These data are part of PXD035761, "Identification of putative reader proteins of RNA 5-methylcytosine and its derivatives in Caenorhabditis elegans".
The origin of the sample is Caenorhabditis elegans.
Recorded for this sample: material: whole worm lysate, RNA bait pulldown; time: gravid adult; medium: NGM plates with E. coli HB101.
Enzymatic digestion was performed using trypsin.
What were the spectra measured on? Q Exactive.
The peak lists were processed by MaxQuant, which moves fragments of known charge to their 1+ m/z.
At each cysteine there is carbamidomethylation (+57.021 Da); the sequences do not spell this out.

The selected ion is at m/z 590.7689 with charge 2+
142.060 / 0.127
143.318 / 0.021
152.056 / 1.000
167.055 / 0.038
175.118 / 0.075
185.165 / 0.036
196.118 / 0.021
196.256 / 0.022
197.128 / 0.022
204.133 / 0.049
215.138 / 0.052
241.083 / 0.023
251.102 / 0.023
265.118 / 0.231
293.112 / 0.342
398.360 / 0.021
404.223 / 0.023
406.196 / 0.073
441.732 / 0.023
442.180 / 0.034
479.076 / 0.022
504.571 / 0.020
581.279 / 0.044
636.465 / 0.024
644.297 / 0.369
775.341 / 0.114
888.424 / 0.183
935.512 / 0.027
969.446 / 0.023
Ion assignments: 175.12 = y1 +R | 644.30 = y5 | 775.34 = y6 +M | 888.42 = y7 +L | 293.11 = b2 +YE | 406.20 = b3 +L | 265.12 = a2
Matches:
- YELMPNEER (very strong)
Calculated monoisotopic mass: 1179.5230 Da | Explained intensity: 45% | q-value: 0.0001 | Source protein: DUF4806 domain-containing protein (C28C12.12, Q95QT5)